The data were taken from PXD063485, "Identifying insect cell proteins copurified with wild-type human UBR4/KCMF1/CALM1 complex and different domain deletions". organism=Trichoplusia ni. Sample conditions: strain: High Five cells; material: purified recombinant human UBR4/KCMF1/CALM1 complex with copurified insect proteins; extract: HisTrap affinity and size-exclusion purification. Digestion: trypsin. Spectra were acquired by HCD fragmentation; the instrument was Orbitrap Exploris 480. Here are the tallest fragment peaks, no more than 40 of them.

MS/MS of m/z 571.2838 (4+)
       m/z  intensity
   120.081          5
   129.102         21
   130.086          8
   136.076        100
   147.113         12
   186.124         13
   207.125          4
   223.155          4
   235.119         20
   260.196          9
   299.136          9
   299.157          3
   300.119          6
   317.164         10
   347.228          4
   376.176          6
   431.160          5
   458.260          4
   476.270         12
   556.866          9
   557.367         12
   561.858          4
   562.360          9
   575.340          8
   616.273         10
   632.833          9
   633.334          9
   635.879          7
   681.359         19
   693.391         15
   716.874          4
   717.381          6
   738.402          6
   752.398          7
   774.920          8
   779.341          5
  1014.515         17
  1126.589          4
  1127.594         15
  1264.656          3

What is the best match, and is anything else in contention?
GKMPSDYAAPHIFEYVESLK
Reliability: 99%
Other possibilities: none

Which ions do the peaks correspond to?
147.113 [y1], 260.196 [y2], 347.228 [y3], 476.270 [y4], 575.340 [y5], 738.402 [y6], 1014.515 [y8], 1127.594 [y9], 1264.656 [y10], 632.833 [y10++], 681.359 [y11++], 716.874 [y12++], 752.398 [y13++], 186.124 [b2], 317.164 [b3], 616.273 [b6], 779.341 [b7], 129.102 [y1-H2O], 130.086 [y1-NH3], 458.260 [y4-H2O], 299.157 [b3-H2O], 207.125 [int(PH-CO)], 235.119 [int(PH)], 300.119 [int(PSD)], 431.160 [int(MPSD)], 120.081 [imm F], 136.076 [imm Y], 633.334 [y10++ 13C], 717.381 [y12++ 13C]

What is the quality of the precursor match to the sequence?
Calc. m/z 571.2845, error -1.2 ppm.